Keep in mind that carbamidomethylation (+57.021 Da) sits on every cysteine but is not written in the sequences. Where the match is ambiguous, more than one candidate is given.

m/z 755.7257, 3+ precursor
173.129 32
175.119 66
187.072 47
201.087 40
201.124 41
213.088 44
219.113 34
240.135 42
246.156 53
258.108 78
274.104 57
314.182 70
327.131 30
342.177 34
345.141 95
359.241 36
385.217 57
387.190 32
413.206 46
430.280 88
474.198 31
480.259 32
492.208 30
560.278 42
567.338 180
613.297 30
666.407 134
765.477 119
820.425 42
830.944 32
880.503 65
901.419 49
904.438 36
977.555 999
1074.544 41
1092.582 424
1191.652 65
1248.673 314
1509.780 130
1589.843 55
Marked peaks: y(1) +R (175.119) | y(2) +A (246.156) | y(3) +I (359.241) | y(4) +A (430.280) | y(5) +H (567.338) | y(6) +V (666.407) | y(7) +V (765.477) | y(8) +D (880.503) | y(9) +P (977.555) | y(10) +D (1092.582) | y(11) +V (1191.652) | y(12) +G (1248.673) | y(17) (1589.843) | y(18)^2 +A (830.944) | b(2) +LS (201.124) | b(4) +GE (387.190) | b(3)-H2O (240.135) | a(2) (173.129) | int GE (187.072) | int EA (201.087) | int DP (213.088) | int AF (219.113) | int GEA (258.108) | int SGE (274.104) | int SGEA (345.141)
Assignment: LSGEAFAGGGGLGVDPDVVHAIAR 0.99
Modified residues: none
Explained intensity: 82%
Bond coverage: 16 of 23
Protein match: Uridylate kinase (pyrH, A0ABY3YXC5)
Species: Streptomyces rimosus
Observed mass: 2264.155 Da

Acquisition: Taxon: Streptomyces rimosus subsp. rimosus. Recorded for this sample: material: cells. The enzyme used for digestion was trypsin. Mass spectrometer used: Q Exactive HF. Fragment m/z values are singly charged equivalents where a charge could be assigned, and as recorded otherwise.